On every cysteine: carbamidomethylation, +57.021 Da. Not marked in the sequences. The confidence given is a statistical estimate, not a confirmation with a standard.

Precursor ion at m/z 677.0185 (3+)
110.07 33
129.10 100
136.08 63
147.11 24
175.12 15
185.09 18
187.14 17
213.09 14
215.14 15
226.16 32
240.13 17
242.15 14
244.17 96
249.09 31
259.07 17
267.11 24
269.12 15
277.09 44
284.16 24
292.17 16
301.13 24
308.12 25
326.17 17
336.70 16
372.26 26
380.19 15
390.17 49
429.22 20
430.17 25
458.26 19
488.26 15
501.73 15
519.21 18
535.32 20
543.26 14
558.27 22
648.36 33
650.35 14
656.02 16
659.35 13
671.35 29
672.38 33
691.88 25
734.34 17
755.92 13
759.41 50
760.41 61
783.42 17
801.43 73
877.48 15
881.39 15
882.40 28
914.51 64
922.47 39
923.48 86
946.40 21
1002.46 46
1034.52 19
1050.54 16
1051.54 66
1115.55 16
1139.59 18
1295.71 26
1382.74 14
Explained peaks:
129.10: y1-18
244.17: y2
801.43: y6
1051.54: b10-64
914.51: y7
136.08: imm. Y
390.17: b3
1002.46: b9
277.09: b2
648.36: y11^2
672.38: y5
110.07: imm. H
226.16: y2-18
249.09: a2
671.35: prec-17^3
372.26: y3
1295.71: y11
691.88: y12^2
430.17: internal-EHY
267.11: internal-EH
301.13: internal-HY
147.11: y1
558.27: b10^2
429.22: internal-HYK
535.32: y4
458.26: internal-LEKS
519.21: b4
185.09: internal-SP
734.34: b6
259.07: b2-18
326.17: b3-64
783.42: y6-18
292.17: internal-YK
336.70: y5^2
1115.55: b10
501.73: b9^2
380.19: internal-IEH
269.12: internal-PGN
1382.74: y12
213.09: b2-64
543.26: internal-IEHY
755.92: y13^2
Likeliest peptide: M[Oxidation]ELEKSPGNIIEHYKPK [confident, 99%]
Elemental formula: C90H145N23O28S
Precursor mass error: -0.7 ppm
Matched intensity: 70%
Bonds covered: 13 of 16
Measured neutral mass: 2028.034 Da
Order not shown by the fragments: M1-E2, P7-N9

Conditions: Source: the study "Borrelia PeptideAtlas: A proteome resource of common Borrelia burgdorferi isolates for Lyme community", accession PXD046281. Species: Borreliella burgdorferi. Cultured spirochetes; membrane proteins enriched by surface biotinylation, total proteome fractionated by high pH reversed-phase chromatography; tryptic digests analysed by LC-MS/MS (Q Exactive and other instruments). Conditions of this sample: run type: fraction series; strain: B31-5A4; extract: total proteome, high pH reversed-phase fractionation; fraction: fraction 4.